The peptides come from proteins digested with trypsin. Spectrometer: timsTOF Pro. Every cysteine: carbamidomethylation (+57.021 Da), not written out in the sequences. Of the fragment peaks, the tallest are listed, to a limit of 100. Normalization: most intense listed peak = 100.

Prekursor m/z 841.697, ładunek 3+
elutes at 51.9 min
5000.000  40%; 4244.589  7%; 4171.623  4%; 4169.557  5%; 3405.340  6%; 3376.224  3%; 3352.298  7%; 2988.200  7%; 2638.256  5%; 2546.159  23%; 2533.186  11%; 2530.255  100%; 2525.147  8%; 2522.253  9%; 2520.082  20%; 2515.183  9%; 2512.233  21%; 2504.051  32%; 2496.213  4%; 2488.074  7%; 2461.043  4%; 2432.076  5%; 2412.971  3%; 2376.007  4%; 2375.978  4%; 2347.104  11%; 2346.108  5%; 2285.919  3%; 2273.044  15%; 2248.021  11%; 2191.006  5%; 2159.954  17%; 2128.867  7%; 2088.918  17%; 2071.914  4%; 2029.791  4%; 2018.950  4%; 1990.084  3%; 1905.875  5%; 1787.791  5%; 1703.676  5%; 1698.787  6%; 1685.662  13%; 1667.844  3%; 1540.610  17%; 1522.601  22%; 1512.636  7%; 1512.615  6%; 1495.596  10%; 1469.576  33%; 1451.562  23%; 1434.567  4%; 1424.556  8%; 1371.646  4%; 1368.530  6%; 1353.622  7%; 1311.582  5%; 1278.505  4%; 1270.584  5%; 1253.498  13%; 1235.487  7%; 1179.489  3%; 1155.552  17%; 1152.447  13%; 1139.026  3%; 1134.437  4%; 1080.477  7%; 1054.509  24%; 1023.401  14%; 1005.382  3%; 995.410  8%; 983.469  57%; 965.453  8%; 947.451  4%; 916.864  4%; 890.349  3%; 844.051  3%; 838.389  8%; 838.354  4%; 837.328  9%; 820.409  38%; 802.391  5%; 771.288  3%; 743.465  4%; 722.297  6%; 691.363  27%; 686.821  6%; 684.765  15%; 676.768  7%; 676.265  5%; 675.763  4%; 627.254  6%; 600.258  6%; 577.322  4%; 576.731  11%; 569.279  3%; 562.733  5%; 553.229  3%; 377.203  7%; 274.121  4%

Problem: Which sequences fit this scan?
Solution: FDTKDDDWETDTAYENTVTEK, probability 99%

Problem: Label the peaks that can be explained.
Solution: {"y3": 377.203, "y5": 577.322, "y6": 691.363, "y7": 820.409, "y8": 983.469, "y9": 1054.509, "y10": 1155.552, "y11": 1270.584, "y12": 1371.646, "y18": 2159.954, "y18 2+": 1080.477, "y20": 2376.007, "b6": 722.297, "b7": 837.328, "b8": 1023.401, "b9": 1152.447, "b9 2+": 576.731, "b10": 1253.498, "b10 2+": 627.254, "b11": 1368.530, "b11 2+": 684.765, "b12": 1469.576, "b13": 1540.610, "b14": 1703.676, "b15 2+": 916.864, "y7-H2O": 802.391, "y8-H2O": 965.453, "y10-H2O 2+": 569.279, "y12-H2O": 1353.622, "y20-H2O 2+": 1179.489, "b9-H2O": 1134.437, "b10-H2O": 1235.487, "b11-H2O 2+": 675.763, "b12-H2O": 1451.562, "b13-H2O": 1522.601, "b14-H2O": 1685.662, "b17-H2O": 2029.791, "b18-H2O": 2128.867, "a8": 995.410, "a13": 1512.615, "b11-H2O 2+ isotope": 676.265, "b11-H2O 2+ 2nd isotope": 676.768}